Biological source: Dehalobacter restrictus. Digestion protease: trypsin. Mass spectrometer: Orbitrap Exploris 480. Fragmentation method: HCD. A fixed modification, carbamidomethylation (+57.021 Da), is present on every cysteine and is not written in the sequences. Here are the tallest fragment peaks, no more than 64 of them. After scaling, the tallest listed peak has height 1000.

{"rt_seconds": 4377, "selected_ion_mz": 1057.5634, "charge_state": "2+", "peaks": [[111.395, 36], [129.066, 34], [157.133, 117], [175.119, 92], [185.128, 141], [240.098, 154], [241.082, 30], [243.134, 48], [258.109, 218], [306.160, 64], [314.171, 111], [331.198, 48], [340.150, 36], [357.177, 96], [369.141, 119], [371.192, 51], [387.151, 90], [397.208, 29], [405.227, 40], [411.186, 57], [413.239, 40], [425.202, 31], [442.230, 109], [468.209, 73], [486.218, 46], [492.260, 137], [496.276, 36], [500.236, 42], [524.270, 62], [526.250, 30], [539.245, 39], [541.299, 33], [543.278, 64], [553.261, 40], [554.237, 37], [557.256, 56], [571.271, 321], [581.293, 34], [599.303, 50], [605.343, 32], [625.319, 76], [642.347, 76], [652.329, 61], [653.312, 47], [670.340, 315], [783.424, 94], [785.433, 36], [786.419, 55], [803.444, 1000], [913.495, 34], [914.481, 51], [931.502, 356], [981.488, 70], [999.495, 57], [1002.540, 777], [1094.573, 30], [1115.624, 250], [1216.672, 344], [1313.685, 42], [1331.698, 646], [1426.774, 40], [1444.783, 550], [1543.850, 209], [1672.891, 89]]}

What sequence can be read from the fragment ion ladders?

The neutral mass of the precursor (m/z 1057.5634, 2+) is 2113.112 Da.

y series, C-terminal residue first, counted from water plus a proton (19.018):
y1 175.119: +156.101 = R
y2 306.160: +131.041 = M
y3 405.227: +99.067 = V
y4 492.260: +87.033 = S
y5 605.343: +113.083 = L/I
y7 803.444: +198.101 = a gap (could be P + T, in either order)
y8 931.502: +128.058 = Q
y9 1002.540: +71.038 = A
y10 1115.624: +113.084 = L/I
y11 1216.672: +101.048 = T
y12 1331.698: +115.026 = D
y13 1444.783: +113.085 = L/I
y14 1543.850: +99.067 = V
y15 1672.891: +129.041 = E
Whole peptide (MH+) minus the last y ion: 441.23 = a stretch of undetermined residues

b ions: N-terminus first, starting mass one proton (1.007):
b2 185.128: +184.121 = a gap (could be A + L/I, in either order)
b3 314.171: +129.043 = E
b4 442.230: +128.059 = Q
b5 571.271: +129.041 = E
b6 670.340: +99.069 = V
b7 783.424: +113.084 = L/I
b9 999.495: +216.071 = a gap (could be D + T, or E + S, in either order)

Sequence with mass gaps: (184.121 Da)EQEVLDTLAQ(198.101 Da)LSVMR. L = Leu or Ile.

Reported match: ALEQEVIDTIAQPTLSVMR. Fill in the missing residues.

AL weighs 184.121, for the gap of 184.121.
PT weighs 198.100, for the gap of 198.101.
The whole peptide comes to 2113.109 Da, against 2113.112 measured.

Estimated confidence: 0.99
Peak identities:
157.133  a2
175.119  y1
185.128  b2
240.098  internal EQ-H2O
243.134  internal LE
258.109  internal EQ
306.160  y2
314.171  b3
357.177  internal QEV
369.141  internal EQE-H2O
371.192  internal LEQ
387.151  internal EQE
405.227  y3
425.202  b4-NH3
442.230  b4
486.218  internal EQEV
492.260  y4
500.236  internal LEQE
543.278  a5
553.261  b5-H2O
571.271  b5
605.343  y5
642.347  a6
652.329  b6-H2O
653.312  b6-NH3
670.340  b6
783.424  b7
785.433  y7-H2O
786.419  y7-NH3
803.444  y7
913.495  y8-H2O
914.481  y8-NH3
931.502  y8
981.488  b9-H2O
999.495  b9
1002.540  y9
1094.573  b10-H2O
1115.624  y10
1216.672  y11
1313.685  y12-H2O
1331.698  y12
1426.774  y13-H2O
1444.783  y13
1543.850  y14
1672.891  y15